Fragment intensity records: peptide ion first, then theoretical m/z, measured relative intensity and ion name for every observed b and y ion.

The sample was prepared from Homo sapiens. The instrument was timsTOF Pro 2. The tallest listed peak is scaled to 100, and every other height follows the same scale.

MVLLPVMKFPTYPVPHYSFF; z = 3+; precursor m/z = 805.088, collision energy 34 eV
231.116,20% b2+;313.155,21% y2+;344.200,100% b3+;457.284,45% b4+;554.337,9% b5+;563.250,10% y4+;677.827,8% y11++;700.309,19% y5+;
797.362,39% y6+;880.929,47% y14++;978.990,37% y16++;993.483,8% y8+;1035.531,21% y17++;1059.609,8% b9+;1092.074,26% y18++;1156.662,17% b10+;
1257.594,18% y10+;1354.647,41% y11+;1501.715,18% y12+

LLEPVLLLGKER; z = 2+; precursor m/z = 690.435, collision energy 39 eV
227.175,17% b2+;304.162,10% y2+;356.218,45% b3+;432.257,14% y3+;489.278,49% y4+;552.339,19% b5+;602.362,57% y5+;665.423,28% b6+;
715.446,33% y6+;828.530,63% y7+;927.599,9% y8+;1024.651,100% y9+;1153.694,28% y10+

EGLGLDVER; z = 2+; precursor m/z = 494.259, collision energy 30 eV
304.162,9% y2+;403.230,42% y3+;518.257,9% y4+;631.341,10% y5+;688.362,100% y6+;801.446,25% y7+

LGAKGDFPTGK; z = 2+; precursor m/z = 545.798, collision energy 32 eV
305.182,35% y3+;402.235,40% y4+;427.266,69% b5+;542.293,35% b6+;549.303,43% y5+;664.330,85% y6+;689.362,100% b7+;721.352,66% y7+;
849.446,15% y8+;977.505,34% y10+

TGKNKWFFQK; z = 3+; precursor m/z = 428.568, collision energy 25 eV
401.214,74% b4+;422.240,30% y3+;431.732,64% b7++;563.314,22% y8++;569.308,61% y4+;591.825,16% y9++;715.389,52% b6+;755.388,100% y5+;
862.457,14% b7+;997.525,62% y7+

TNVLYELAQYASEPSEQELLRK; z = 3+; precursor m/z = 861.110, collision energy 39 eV
216.098,51% b2+;303.214,28% y2+;315.166,100% b3+;416.298,33% y3+;428.250,85% b4+;529.382,33% y4+;550.309,37% y9++;591.314,60% b5+;
693.865,63% y12++;720.356,28% b6+;775.396,68% y13++;786.483,56% y6+;833.440,12% b7+;839.426,98% y14++;874.944,60% y15++;931.486,28% y16++;
996.008,61% y17++;1002.558,12% y8+;1032.536,16% b9+;1077.539,45% y18++;1099.611,34% y9+;1134.081,15% y19++;1183.616,13% y20++;1228.653,54% y10+;
1315.685,29% y11+;1353.668,24% b12+;1386.722,33% y12+;1482.711,29% b13+;1549.786,27% y13+;1677.844,26% y14+

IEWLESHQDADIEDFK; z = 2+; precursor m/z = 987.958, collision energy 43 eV
243.134,100% b2+;294.181,43% y2+;409.208,12% y3+;429.213,26% b3+;538.251,32% y4+;542.297,82% b4+;651.335,38% y5+;671.340,13% b5+;
758.372,56% b6+;837.399,43% y7+;895.431,13% b7+;952.426,43% y8+;1080.484,13% y9+;1138.516,13% b9+;1217.543,45% y10+;1304.575,52% y11+;
1324.580,64% b11+;1433.618,51% y12+;1437.664,29% b12+;1546.702,54% y13+;1681.734,12% b14+

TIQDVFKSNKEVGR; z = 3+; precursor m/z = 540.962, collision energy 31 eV
331.209,84% y3+;395.214,28% y7++;458.225,35% b4+;459.262,56% y8++;460.248,97% b8++;460.251,43% y4+;532.796,63% y9++;582.330,80% y10++;
588.346,63% y5+;639.844,12% y11++;695.372,40% b12++;702.389,30% y6+;703.873,70% y12++;704.361,66% b6+;789.421,65% y7+;917.516,24% y8+;
1064.585,100% y9+;1163.653,12% y10+

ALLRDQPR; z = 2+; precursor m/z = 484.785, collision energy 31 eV
272.172,86% y2+;400.230,100% y3+;454.314,44% b4+;515.257,85% y4+;569.341,30% b5+;697.399,48% b6+

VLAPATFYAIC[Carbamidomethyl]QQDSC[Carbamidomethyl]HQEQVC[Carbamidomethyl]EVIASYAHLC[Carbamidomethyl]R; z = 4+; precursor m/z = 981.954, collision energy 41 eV
381.250,23% b4+;410.200,100% y6++;448.234,24% y3+;452.287,45% b5+;489.235,49% y8++;553.334,49% b6+;585.293,14% y4+;656.330,57% y5+;
700.403,35% b7+;739.848,31% y12++;789.382,63% y13++;819.393,36% y6+;906.425,50% y7+;934.503,26% b9+;977.462,63% y8+;981.945,13% b17++;
981.962,55% y16++;1047.587,14% b10+;1090.546,31% y9+;1130.506,15% y18++;1174.525,69% b20++;1189.615,33% y10+;1304.075,62% b22++;1359.594,12% y22++;
1368.596,17% b23++;1531.670,78% y25++

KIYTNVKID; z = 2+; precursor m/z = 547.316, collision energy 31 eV
375.224,85% y3+;405.250,14% b3+;474.292,14% y4+;588.335,17% y5+;620.340,100% b5+;689.383,20% y6+;719.409,59% b6+;847.504,55% b7+;
852.446,32% y7+;965.530,32% y8+

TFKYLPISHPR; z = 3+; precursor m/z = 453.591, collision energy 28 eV
249.123,16% b2+;353.703,71% y6++;377.218,14% b3+;409.231,16% y3+;432.255,56% b7++;496.263,16% y4+;540.282,27% b4+;544.300,30% b9++;
555.825,61% y9++;609.347,32% y5+;653.366,100% b5+;706.399,38% y6+;819.484,32% y7+;863.503,53% b7+

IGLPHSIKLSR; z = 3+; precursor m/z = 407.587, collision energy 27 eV
375.235,18% y3+;420.756,26% y7++;469.283,100% y8++;616.414,37% y5+;703.446,67% y6+;840.505,61% y7+;937.558,60% y8+